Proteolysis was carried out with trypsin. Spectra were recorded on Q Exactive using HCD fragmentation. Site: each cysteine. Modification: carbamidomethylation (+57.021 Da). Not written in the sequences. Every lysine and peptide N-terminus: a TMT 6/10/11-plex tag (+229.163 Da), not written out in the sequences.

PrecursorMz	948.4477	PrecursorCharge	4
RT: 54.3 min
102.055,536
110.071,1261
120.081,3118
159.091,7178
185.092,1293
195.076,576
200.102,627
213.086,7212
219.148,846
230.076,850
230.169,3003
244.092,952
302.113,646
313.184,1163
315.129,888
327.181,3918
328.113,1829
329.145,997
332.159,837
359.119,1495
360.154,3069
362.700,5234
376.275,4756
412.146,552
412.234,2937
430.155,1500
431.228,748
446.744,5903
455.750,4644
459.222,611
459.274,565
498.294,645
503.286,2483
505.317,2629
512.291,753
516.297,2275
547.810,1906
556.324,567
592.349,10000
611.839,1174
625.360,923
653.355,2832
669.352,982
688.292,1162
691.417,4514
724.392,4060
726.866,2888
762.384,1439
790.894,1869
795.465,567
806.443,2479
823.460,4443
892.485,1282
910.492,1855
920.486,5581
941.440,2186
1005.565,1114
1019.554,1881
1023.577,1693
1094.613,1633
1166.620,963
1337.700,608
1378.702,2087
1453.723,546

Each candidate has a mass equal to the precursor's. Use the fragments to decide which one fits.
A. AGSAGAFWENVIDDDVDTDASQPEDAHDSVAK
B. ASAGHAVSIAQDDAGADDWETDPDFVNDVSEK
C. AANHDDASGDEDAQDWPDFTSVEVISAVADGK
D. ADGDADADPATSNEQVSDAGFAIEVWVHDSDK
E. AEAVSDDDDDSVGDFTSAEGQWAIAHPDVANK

It's B: ASAGHAVSIAQDDAGADDWETDPDFVNDVSEK.

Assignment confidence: very strong
Identified fragments:
E immonium	102.055
H immonium	110.071
F immonium	120.081
W immonium	159.091
internal DP-CO	185.092
internal AQ	200.102
internal DP	213.086
internal ND	230.076
intact tag	230.169
internal QD	244.092
internal DW	302.113
internal IAQ	313.184
internal AQD	315.129
b(5)++	327.181
internal DPD	328.113
internal VND	329.145
internal QDD	359.119
internal PDF	360.154
b(6)++	362.700
y(1)	376.275
b(7)++	412.234
internal AQDD	430.155
b(8)-H2O++	446.744
b(8)++	455.750
internal PDFV	459.222
b(3)	459.274
b(9)-H2O++	503.286
y(2)	505.317
b(9)++	512.291
b(4)	516.297
b(10)++	547.810
y(3)	592.349
b(11)++	611.839
a(5)	625.360
b(5)	653.355
b(12)++	669.352
internal PDFVND	688.292
y(4)	691.417
b(6)	724.392
b(13)++	726.866
b(14)++	762.384
b(15)++	790.894
a(7)	795.465
y(5)	806.443
b(7)	823.460
b(8)-H2O	892.485
b(8)	910.492
y(6)	920.486
b(18)++	941.440
b(9)-H2O	1005.565
y(7)	1019.554
b(9)	1023.577
b(10)	1094.613
y(8)	1166.620
b(12)	1337.700
y(10)	1378.702